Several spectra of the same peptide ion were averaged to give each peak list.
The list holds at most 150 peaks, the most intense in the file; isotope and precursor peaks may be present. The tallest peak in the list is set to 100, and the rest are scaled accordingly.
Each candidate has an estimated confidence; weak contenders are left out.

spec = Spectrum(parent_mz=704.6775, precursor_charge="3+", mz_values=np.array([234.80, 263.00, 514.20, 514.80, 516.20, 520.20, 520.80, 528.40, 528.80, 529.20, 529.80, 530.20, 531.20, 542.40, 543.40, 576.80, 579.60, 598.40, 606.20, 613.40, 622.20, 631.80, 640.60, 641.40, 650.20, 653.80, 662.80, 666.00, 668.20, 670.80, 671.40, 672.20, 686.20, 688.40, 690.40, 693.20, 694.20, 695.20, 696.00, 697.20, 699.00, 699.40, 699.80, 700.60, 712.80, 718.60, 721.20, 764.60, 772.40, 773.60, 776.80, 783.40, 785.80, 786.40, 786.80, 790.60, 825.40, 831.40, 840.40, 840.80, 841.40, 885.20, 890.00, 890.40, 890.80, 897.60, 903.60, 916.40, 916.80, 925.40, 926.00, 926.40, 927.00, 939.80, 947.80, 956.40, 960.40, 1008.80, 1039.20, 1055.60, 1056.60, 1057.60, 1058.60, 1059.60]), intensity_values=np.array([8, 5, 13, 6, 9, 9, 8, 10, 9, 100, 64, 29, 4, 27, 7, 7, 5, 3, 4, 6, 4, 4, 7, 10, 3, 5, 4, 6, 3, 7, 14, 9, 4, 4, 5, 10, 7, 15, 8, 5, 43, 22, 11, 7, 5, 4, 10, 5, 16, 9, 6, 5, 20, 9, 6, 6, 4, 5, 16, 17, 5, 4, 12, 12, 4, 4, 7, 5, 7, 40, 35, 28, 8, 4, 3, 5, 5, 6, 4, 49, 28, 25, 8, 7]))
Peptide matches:
1. VYAVNEGGHGAPGMTEPVQAK (0.99)
Molecular formula: C91H142N26O30S
Bond coverage: 10 of 20
Stretches of unproven order: V1-Y2, E6-G7, G8-A11, M14-T15, P17-K21
Annotation:
529.20  y10++
1055.60  b11
699.00  prec-H2O+++
925.40  y19++
1056.60  b11 isotope
542.40  y5
785.80  b16++
840.80  y17++
772.40  y7 or b8-H2O
671.40  y6
890.00  y18++
528.40  b11++
903.60  y8
543.40  y5 isotope
576.80  b12++
690.40  y14++
783.40  y16++

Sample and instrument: Derived from Danio rerio. Precursors were fragmented using CID. Fragment tolerance: 0.5 m/z.